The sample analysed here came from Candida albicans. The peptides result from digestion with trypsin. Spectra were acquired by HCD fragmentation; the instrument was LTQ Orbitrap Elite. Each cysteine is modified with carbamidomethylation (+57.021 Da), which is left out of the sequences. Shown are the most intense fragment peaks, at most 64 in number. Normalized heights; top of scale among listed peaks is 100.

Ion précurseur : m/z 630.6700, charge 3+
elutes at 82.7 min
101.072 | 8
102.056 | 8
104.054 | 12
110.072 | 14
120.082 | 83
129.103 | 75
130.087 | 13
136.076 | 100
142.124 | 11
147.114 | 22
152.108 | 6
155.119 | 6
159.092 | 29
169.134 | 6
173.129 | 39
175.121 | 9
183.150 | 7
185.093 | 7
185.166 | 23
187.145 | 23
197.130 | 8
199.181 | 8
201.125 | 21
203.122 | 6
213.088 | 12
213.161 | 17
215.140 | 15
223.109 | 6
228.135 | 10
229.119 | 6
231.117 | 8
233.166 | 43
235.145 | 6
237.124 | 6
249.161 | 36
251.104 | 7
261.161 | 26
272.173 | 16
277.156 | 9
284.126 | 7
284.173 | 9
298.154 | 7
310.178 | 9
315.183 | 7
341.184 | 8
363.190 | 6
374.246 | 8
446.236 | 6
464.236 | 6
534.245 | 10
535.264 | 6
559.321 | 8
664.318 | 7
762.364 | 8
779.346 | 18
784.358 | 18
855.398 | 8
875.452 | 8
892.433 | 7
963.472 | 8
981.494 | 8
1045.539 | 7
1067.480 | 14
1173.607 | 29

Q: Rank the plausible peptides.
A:
* LTTSWKPLAIDEATSEK (99%)

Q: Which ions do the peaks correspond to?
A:
m/z 147.114: y1
m/z 363.190: y3
m/z 464.236: y4
m/z 664.318: y6
m/z 779.346: y7
m/z 892.433: y8
m/z 963.472: y9
m/z 1173.607: y11
m/z 215.140: b2
m/z 129.103: y1-H2O
m/z 130.087: y1-NH3
m/z 197.130: b2-H2O
m/z 187.145: a2
m/z 102.056: imm. E
m/z 159.092: imm. W
Apparently also in the isolation window: FILVMTDPDAPSNSDHK, 3+, precursor 629.64. Ions: b2 261.161, y2 284.173, b3 374.246, y7 784.358, y8 855.398, y10 1067.480